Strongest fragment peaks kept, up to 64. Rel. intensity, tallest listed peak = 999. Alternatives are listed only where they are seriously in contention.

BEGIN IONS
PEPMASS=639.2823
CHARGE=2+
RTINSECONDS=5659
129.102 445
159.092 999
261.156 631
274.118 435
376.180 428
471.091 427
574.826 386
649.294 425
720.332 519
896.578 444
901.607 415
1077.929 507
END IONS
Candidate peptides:
1. QDWQAC(+57.02)LDNK [strong]
Chemical formula: C53H80N16O19S | Intensity explained: 57% | Bonds covered: 4 of 9 | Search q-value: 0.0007 | Protein: Aconitate hydratase (LOC112286643, A0A7I4ESE1) | Location: 458-467 | Taxon: Physcomitrium patens | Observed mass: 1276.550 Da | Order taken from the database: Q1-Q4, C6-L7, N9-K10
Ions assigned: y1-18 129.102, immonium W 159.092, y2 261.156, y3 376.180, y5 649.294, y6 720.332

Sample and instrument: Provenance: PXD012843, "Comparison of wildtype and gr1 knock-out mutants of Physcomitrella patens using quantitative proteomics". Organism: Physcomitrium patens. The protease here was trypsin. Instrument: Q Exactive (fragmentation by HCD).